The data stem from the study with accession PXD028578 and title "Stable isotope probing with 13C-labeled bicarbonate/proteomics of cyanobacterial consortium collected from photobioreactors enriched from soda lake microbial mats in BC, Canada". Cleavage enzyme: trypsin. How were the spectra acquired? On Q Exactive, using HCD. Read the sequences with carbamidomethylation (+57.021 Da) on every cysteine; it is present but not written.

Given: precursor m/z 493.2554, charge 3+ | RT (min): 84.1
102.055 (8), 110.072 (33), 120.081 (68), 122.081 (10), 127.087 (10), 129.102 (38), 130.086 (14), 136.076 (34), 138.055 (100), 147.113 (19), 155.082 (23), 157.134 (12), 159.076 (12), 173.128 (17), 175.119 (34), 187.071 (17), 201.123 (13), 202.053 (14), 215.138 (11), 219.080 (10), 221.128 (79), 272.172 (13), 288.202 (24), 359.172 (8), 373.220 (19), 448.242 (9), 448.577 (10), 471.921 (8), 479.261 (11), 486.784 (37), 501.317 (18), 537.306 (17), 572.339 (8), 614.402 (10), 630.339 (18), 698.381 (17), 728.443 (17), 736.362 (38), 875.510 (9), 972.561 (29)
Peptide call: AM[Oxidation]GETPFNLKTPR
Confidence: almost certain, 99%
Mods: oxidation on M2 | Molecular formula: C64H104N18O20S | Calculated mass: 1476.7395 Da | Share of listed intensity explained: 39% | Backbone bonds with an ion: 10 of 12 | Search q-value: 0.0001 | Neutral mass: 1476.744 Da
Peaks accounted for:
imm. F: 120.08
y8^2: 486.78
y1: 175.12
y8: 972.56
b2-CH4SO: 155.08
y3: 373.22
y4: 501.32
y11^2: 630.34
y6: 728.44
y9^2: 537.31
y2: 272.17
b2: 219.08
y5: 614.40
y7: 875.51
internal-PFN: 359.17
imm. E: 102.06
prec-CH4SO^3: 471.92